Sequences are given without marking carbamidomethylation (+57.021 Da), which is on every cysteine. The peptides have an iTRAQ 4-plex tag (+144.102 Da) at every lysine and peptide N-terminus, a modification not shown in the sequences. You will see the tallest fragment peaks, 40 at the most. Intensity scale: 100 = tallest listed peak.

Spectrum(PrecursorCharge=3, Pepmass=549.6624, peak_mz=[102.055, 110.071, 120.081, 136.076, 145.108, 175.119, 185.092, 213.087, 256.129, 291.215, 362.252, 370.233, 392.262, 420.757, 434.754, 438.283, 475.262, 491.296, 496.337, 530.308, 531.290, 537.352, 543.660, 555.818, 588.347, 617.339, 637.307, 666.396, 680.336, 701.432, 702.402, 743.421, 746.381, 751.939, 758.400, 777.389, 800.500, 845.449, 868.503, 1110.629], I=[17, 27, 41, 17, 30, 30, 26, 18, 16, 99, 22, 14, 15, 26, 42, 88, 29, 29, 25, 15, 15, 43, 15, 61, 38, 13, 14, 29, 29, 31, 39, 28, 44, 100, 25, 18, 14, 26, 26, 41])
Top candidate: VLRPEELEVFK
Est. probability: 99%
Modified residues: only the fixed ones
Monoisotopic mass: 1645.9647 Da
Precursor mass error: +0.4 ppm
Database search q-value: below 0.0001
Protein match: Bifunctional methylenetetrahydrofolate dehydrogenase/cyclohydrolase, mitochondrial (Mthfd2, P18155)
Protein's organism: Mus musculus
Identified fragments:
102.055	imm E
120.081	imm F
145.108	intact tag
291.215	y1
370.233	b5++
434.754	b6++
438.283	y2
491.296	b7++
496.337	b3-NH3
537.352	y3
543.660	parent-H2O+++
555.818	b8++
666.396	y4
702.402	y10++
868.503	b6
1110.629	b8

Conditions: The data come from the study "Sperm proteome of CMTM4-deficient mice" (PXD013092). This sample is of Mus musculus origin. Conditions of this sample: material: sperm; itraq mix: Cmtm4 knockout and wild type. The digest was prepared with trypsin. What were the spectra measured on? Q Exactive.